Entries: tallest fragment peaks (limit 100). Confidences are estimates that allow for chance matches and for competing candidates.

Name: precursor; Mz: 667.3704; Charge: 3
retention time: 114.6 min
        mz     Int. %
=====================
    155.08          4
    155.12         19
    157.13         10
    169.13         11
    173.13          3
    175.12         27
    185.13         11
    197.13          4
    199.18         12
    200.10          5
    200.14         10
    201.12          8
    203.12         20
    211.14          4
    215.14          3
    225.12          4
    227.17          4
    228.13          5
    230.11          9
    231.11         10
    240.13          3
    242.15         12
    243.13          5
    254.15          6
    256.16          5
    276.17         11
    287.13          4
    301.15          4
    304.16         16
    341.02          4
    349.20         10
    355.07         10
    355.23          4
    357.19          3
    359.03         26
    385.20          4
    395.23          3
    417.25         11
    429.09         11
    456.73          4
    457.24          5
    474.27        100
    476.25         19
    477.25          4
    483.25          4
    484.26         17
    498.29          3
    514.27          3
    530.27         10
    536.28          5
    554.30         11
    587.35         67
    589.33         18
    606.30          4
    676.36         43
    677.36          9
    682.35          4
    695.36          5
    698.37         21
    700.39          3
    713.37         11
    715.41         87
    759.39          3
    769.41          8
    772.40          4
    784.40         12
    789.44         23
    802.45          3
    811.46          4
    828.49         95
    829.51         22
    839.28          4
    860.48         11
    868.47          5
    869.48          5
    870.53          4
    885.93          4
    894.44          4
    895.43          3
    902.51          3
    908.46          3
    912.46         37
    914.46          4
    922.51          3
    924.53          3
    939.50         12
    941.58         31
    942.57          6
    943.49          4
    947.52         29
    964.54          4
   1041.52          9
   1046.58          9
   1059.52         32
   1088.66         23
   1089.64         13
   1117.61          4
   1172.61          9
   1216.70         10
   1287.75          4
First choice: VMGPVTQAQFLLQLGIER (prob. 99%)
PTMs: none
Molecular formula: C90H150N24O25S
Precursor mass error: -1.5 ppm
Measured neutral mass: 1999.089 Da
Stretches of unproven order: V1-M2, G3-V5, T6-Q7
Peak annotations: int(GP) 155.08, int(PV-CO) 169.13, int(VT-CO) 173.13, y1 175.12, int(PV) 197.13, int(LL-CO) 199.18, int(QA) 200.10, int(VT) 201.12, a2 203.12, int(IE-CO) 215.14, int(IE-H2O) 225.12, int(LL) 227.17, int(TQ) 230.11, b2 231.11, int(LQ) 242.15, int(IE) 243.13, int(GPV) 254.15, y2-NH3 287.13, y2 304.16, y6-H2O(2+) 349.20, int(LLQ) 355.23, y3 417.25, y4-NH3 457.24, y4 474.27, b5 484.26, y5 587.35, b7-H2O 695.36, y6-NH3 698.37, b7 713.37, y6 715.41, b8 784.40, y7-NH3 811.46, y7 828.49, b9-H2O 894.44, b9-NH3 895.43, b9 912.46, y8 941.58, b10-H2O 1041.52, b10 1059.52, y9 1088.66, b11 1172.61, y10 1216.70, y11 1287.75

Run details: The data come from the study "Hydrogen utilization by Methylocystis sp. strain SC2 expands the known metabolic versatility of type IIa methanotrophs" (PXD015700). The analysed material came from Methylocystis hydrogenophila. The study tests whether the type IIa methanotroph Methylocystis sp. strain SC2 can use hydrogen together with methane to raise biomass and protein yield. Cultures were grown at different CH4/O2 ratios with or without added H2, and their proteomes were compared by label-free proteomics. Sample details: strain: SC2; material: cells. Digestion of the proteins employed trypsin. Run on Q Exactive.